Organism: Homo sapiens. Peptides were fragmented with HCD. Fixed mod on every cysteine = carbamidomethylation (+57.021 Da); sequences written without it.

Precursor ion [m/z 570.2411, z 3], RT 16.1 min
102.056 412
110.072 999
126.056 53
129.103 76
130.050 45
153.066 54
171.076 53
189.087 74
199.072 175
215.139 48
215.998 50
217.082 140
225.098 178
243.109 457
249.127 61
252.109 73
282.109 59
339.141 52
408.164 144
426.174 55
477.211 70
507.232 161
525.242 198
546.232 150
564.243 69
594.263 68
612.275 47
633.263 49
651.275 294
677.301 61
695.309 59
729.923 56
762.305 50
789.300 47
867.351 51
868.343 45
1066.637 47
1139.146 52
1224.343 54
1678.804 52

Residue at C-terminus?
Serine, i.e. S.

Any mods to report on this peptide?
No.

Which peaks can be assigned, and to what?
{"243.11": "y2", "477.21": "y4", "564.24": "y5", "651.28": "y6", "867.35": "y8", "252.11": "b3", "339.14": "b4", "426.17": "b5", "525.24": "b6", "612.28": "b7", "225.10": "y2-H2O", "546.23": "y5-H2O", "633.26": "y6-H2O", "762.31": "y7-H2O", "408.16": "b5-H2O", "507.23": "b6-H2O", "594.26": "b7-H2O", "695.31": "b8-H2O", "171.08": "ST-H2O internal", "189.09": "ST internal", "199.07": "ES-H2O internal", "217.08": "ES internal", "102.06": "E immonium", "110.07": "H immonium"}

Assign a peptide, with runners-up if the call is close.
GGHSSVSTESESSSFHS [99%]

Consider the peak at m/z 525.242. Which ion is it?
The peak at m/z 525.242 is assigned to b6, which represents the first 6 residues (GGHSSV), charge 1+.

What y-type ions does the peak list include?
y2, y4, y5, y6 and y8.